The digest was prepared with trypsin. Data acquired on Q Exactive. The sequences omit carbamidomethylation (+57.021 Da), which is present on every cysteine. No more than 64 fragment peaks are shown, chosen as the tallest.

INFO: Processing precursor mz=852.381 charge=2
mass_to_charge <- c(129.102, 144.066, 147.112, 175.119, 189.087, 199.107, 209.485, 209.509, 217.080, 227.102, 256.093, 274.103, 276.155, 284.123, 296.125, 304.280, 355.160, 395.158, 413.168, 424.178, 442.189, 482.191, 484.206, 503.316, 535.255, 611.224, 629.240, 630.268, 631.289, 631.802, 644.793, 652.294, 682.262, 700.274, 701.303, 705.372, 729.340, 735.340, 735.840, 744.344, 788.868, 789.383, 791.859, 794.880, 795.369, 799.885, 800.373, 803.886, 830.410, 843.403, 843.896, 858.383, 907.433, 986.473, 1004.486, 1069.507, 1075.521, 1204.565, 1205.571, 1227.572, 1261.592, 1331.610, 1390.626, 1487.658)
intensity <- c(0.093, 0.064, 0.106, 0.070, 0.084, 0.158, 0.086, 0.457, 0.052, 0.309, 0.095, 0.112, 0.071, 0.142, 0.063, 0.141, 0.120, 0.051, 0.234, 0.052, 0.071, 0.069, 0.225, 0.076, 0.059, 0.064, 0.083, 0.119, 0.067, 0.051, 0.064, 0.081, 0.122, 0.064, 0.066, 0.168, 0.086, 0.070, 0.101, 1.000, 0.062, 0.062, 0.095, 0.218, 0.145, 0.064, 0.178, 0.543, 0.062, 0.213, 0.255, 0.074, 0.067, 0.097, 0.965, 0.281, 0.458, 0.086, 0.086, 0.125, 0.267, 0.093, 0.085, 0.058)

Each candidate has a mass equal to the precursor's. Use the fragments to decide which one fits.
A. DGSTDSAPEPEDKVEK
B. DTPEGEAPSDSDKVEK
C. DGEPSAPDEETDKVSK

The peptide is DTPEGEAPSDSDKVEK (B). How many b and y ions does each candidate match? 4 for A, 15 for B and 2 for C.

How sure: 99%
Matched peaks: 129.102 y(1)-H2O | 147.112 y(1) | 189.087 a(2) | 199.107 int TP | 217.080 b(2) | 227.102 int PE | 276.155 y(2) | 284.123 int PEG | 296.125 b(3)-H2O | 355.160 int GEAP | 413.168 int PEGE | 482.191 b(5)-H2O | 503.316 y(4) | 611.224 b(6)-H2O | 629.240 b(6) | 630.268 int PSDSDK | 631.289 y(12)^2 | 682.262 b(7)-H2O | 700.274 b(7) | 705.372 y(6) | 735.340 y(14)-H2O^2 | 735.840 y(14)-H2O^2 M+1 | 744.344 y(14)^2 | 907.433 y(8) | 986.473 y(9)-H2O | 1004.486 y(9) | 1075.521 y(10) | 1204.565 y(11) | 1205.571 y(11) M+1 | 1261.592 y(12) | 1390.626 y(13)